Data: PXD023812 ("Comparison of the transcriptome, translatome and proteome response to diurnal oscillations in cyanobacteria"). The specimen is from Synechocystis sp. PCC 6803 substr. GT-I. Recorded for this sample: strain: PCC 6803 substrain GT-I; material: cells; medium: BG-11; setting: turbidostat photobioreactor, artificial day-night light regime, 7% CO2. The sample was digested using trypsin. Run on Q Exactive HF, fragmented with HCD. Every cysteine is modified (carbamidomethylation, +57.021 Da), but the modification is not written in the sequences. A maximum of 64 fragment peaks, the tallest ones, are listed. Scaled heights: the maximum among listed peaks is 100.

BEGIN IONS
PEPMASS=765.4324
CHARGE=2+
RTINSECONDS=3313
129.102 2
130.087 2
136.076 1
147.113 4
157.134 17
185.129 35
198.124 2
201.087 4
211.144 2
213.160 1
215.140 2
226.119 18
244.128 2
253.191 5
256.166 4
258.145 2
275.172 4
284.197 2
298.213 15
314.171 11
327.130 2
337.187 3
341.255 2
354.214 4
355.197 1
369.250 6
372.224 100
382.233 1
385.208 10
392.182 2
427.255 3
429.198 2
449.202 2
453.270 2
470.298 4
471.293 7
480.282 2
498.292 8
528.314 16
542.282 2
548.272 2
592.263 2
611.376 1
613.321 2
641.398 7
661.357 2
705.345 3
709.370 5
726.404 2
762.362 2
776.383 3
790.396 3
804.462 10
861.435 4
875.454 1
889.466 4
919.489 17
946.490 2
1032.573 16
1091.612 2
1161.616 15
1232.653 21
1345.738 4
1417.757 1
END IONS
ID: LAIAELDYLGVPQK (firm, 99%)
Mods: none; Elemental formula: C71H116N16O21; Theoretical neutral mass: 1528.8501 Da; Error: +0.1 ppm; Backbone bonds with an ion: 12 of 13; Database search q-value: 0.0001; Taxon: Synechocystis sp.; Neutral mass: 1528.850 Da
Peak identities: 129.102 y(1)-H2O, 130.087 y(1)-NH3, 136.076 imm Y, 147.113 y(1), 157.134 a(2), 185.129 b(2), 198.124 internal-PQ-CO, 201.087 internal-AE, 226.119 internal-PQ, 256.166 internal-AIA, 258.145 y(2)-NH3, 275.172 y(2), 298.213 b(3), 314.171 internal-IAE, 341.255 a(4), 354.214 y(3)-H2O, 355.197 y(3)-NH3, 369.250 b(4), 372.224 y(3), 385.208 internal-AIAE, 392.182 internal-LDY, 427.255 internal-IAEL, 429.198 internal-AELD, 449.202 internal-DYLG, 470.298 a(5), 471.293 y(4), 480.282 b(5)-H2O, 498.292 b(5), 528.314 y(5), 611.376 b(6), 641.398 y(6), 726.404 b(7), 804.462 y(7), 889.466 b(8), 919.489 y(8), 1032.573 y(9), 1161.616 y(10), 1232.653 y(11), 1345.738 y(12)